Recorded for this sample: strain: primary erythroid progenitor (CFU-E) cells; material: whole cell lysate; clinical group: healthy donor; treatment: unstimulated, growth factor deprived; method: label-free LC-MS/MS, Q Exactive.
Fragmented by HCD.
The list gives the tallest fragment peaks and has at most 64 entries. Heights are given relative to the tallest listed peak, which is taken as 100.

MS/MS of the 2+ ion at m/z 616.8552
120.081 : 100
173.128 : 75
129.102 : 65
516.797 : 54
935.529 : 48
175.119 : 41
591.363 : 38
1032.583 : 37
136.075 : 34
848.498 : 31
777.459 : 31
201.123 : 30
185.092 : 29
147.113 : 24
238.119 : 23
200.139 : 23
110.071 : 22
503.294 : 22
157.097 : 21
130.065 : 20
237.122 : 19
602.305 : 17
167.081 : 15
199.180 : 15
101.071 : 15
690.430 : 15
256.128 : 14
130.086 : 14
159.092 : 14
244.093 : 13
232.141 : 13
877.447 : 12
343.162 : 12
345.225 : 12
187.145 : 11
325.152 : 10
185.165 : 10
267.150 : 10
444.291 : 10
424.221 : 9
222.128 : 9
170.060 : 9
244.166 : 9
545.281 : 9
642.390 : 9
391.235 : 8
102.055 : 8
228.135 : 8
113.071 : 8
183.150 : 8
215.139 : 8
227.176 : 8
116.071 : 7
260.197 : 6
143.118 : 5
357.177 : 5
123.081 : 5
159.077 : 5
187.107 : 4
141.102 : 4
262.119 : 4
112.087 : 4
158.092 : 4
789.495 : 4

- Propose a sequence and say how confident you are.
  {"SLPSASVFVLGR": "99%"}

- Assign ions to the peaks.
  112.087,immonium R-NH3
120.081,immonium F
157.097,internal PS-CO
158.092,y1-NH3
159.077,internal SA
167.081,internal PS-H2O
173.128,a2
175.119,y1
185.092,internal PS
187.107,internal SV
201.123,b2
232.141,y2
238.119,internal PSA-H2O
256.128,internal PSA
343.162,internal PSAS
345.225,y3
444.291,y4
516.797,y10(2+)
591.363,y5
690.430,y6
777.459,y7
848.498,y8
935.529,y9
1032.583,y10

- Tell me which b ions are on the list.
  b2.